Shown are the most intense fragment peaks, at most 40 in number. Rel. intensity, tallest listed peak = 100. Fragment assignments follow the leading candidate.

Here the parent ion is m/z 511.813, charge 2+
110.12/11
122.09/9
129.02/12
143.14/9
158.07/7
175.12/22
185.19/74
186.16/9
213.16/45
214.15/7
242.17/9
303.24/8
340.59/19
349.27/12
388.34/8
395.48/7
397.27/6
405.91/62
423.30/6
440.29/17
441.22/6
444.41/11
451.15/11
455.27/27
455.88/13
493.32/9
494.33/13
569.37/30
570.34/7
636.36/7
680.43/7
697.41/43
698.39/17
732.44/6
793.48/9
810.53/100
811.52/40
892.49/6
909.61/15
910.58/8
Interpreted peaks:
175.12	y1 +R
303.24	y2 +K
440.29	y3 +H
569.37	y4 +E
697.41	y5 +Q
349.27	y5²⁺
810.53	y6 +L
405.91	y6²⁺
909.61	y7 +V
455.27	y7²⁺
213.16	b2 +IV
158.07	y1-NH3
423.30	y3-NH3
680.43	y5-NH3
793.48	y6-NH3
892.49	y7-NH3
185.19	a2
110.12	immonium H
441.22	y3 isotope
570.34	y4 isotope
698.39	y5 isotope
811.52	y6 isotope
910.58	y7 isotope
Potential peptides:
* IVLQEHKR: 99%
PTMs: none | Monoisotopic mass: 1021.6033 Da | Explained intensity: 78% | Backbone bonds with an ion: 7 of 7 | Source protein: Uncharacterized protein (Tb11.02.3180, Q385L8) | Location: 399-406 | Observed mass: 1021.611 Da | Stretches of unproven order: none

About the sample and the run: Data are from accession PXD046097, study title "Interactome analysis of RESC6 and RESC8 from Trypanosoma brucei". Source species: Trypanosoma brucei. Conditions of this sample: strain: procyclic form 29-13; material: mitochondrial extract; extract: streptavidin pulldown of biotinylated proteins; genotype: RESC6-TurboID, RESC14 RNAi. Protein cleavage by trypsin. Mass spectrometer Orbitrap Fusion Lumos, fragmentation HCD. Fragment m/z values are accurate only to about 0.5.